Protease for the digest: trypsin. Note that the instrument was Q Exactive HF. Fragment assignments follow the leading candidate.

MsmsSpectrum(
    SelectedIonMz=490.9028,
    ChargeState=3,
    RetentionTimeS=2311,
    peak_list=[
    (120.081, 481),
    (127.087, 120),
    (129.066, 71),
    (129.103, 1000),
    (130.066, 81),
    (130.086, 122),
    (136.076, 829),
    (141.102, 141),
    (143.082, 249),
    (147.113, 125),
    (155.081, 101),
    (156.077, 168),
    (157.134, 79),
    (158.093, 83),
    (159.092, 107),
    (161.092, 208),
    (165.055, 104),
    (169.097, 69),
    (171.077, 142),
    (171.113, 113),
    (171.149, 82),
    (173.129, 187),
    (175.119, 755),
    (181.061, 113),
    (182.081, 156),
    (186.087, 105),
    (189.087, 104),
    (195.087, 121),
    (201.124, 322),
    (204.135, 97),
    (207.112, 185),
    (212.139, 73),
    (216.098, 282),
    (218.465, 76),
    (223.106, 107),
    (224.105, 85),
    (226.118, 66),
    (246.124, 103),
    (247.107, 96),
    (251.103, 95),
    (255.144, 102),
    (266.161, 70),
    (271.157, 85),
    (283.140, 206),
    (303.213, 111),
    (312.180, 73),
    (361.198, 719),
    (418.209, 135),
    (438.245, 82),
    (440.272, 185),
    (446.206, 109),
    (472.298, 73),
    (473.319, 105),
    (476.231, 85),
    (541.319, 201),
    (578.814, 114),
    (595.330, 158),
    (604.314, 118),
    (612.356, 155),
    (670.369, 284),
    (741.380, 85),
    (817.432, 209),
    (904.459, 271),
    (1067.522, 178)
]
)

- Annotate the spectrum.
  136.076 = immonium Y, 175.119 = y1, 120.081 = immonium F, 670.369 = y5, 904.459 = y7, 817.432 = y6, 161.092 = a2, 541.319 = y4, 440.272 = y3, 1067.522 = y8, 171.077 = b2-H2O, 303.213 = y2, 189.087 = b2, 158.093 = y1-NH3

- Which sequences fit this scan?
  1. STSQYSFETHKR 0.99

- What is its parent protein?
  Dipeptidyl-peptidase 5 (AFUA_2G09030, P0C959, Aspergillus fumigatus), residues 45 to 56; it is shared, with other genes numbering 6.

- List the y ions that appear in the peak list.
  y1, y2, y3, y4, y5, y6, y7 and y8.